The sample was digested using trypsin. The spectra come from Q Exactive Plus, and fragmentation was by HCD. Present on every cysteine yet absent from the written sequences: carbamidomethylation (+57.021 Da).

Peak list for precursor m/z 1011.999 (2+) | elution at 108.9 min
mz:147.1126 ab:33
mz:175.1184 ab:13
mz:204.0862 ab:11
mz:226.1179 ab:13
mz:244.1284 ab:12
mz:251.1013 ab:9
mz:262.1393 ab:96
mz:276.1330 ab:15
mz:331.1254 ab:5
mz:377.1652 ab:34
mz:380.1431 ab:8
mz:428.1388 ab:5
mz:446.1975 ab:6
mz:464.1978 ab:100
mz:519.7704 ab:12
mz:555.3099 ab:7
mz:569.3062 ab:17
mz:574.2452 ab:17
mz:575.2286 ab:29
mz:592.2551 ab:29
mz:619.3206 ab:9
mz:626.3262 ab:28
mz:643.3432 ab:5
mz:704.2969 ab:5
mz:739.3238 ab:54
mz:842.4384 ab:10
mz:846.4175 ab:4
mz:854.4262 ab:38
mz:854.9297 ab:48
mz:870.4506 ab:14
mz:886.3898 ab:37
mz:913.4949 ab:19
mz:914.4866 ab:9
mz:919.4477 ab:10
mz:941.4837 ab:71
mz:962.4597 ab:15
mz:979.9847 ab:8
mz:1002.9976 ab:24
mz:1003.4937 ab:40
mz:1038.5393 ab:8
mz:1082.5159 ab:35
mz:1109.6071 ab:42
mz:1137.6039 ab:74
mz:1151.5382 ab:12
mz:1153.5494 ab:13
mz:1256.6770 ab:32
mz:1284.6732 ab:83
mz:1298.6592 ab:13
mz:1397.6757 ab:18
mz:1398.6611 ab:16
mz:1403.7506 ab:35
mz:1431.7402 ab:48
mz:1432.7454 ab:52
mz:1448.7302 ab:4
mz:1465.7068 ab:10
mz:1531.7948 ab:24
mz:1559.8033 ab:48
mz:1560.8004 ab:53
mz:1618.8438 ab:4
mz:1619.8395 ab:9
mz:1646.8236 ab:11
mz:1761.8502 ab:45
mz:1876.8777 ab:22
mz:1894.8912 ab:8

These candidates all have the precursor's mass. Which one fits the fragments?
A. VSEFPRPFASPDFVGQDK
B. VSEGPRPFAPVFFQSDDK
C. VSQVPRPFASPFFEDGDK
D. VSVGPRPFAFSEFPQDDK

Result: B, VSEGPRPFAPVFFQSDDK. b and y ions with a match: 7 for A, 25 for B, 6 for C and 7 for D.

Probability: 99%
What each peak is: y1+ = 147.1126 | y2+ = 262.1393 | y3+ = 377.1652 | y4+ = 464.1978 | y5+ = 592.2551 | y6+ = 739.3238 | y7+ = 886.3898 | y9+ = 1082.5159 | y10+ = 1153.5494 | y12+ = 1397.6757 | y15++ = 854.4262 | y17++ = 962.4597 | b6+ = 626.3262 | b8+ = 870.4506 | b9+ = 941.4837 | b10+ = 1038.5393 | b10++ = 519.7704 | b11+ = 1137.6039 | b11++ = 569.3062 | b12+ = 1284.6732 | b13+ = 1431.7402 | b14+ = 1559.8033 | b15+ = 1646.8236 | b16+ = 1761.8502 | b17+ = 1876.8777 | y2-H2O+ = 244.1284 | y5-H2O+ = 574.2452 | y5-NH3+ = 575.2286 | a11+ = 1109.6071 | a12+ = 1256.6770 | a13+ = 1403.7506 | a14+ = 1531.7948 | a15+ = 1618.8438 | p-H2O++ = 1002.9976 | p-NH3++ = 1003.4937 | internal FQ = 276.1330 | internal QSD = 331.1254 | internal PVFFQ = 619.3206 | y15++ isotope = 854.9297 | b13+ isotope = 1432.7454 | b14+ isotope = 1560.8004